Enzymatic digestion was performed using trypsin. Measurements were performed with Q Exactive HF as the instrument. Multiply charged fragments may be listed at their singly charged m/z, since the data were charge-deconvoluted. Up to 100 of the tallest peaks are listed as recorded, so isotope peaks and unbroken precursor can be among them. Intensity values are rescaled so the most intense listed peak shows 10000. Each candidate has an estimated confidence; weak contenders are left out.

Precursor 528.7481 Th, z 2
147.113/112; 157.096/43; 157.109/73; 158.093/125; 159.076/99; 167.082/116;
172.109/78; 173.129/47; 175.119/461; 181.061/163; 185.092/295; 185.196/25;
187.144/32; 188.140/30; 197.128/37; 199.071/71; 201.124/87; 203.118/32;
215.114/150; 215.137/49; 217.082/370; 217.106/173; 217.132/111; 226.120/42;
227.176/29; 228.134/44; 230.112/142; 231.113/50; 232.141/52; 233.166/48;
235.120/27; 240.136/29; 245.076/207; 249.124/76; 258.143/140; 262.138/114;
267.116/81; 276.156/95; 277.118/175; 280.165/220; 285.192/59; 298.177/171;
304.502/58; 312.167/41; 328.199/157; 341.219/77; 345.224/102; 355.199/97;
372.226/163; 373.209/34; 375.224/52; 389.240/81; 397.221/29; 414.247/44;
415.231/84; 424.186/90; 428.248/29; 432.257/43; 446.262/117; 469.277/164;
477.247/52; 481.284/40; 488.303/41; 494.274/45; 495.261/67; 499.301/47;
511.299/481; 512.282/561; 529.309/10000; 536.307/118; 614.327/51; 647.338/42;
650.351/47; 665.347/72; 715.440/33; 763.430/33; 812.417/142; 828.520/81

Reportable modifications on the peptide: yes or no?
Nope.

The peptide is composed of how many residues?
It contains 8 residues.

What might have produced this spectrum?
DEFEFLEK
Estimated probability: 0.99
Alternatives: none found

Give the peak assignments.
y1 +K = 147.113, y2 +E = 276.156, y3 +L = 389.240, y4 +F = 536.307, y5 +E = 665.347, y6 +F = 812.417, b2 +DE = 245.076, y2-H2O = 258.143, y5-H2O = 647.338, a2 = 217.082

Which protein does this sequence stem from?
E3 ubiquitin/ISG15 ligase TRIM25 (TRIM25, Q14258), residues 303 to 310.

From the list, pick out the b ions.
b2.

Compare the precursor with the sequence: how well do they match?
The expected m/z is 528.7478, making the error +0.5 ppm.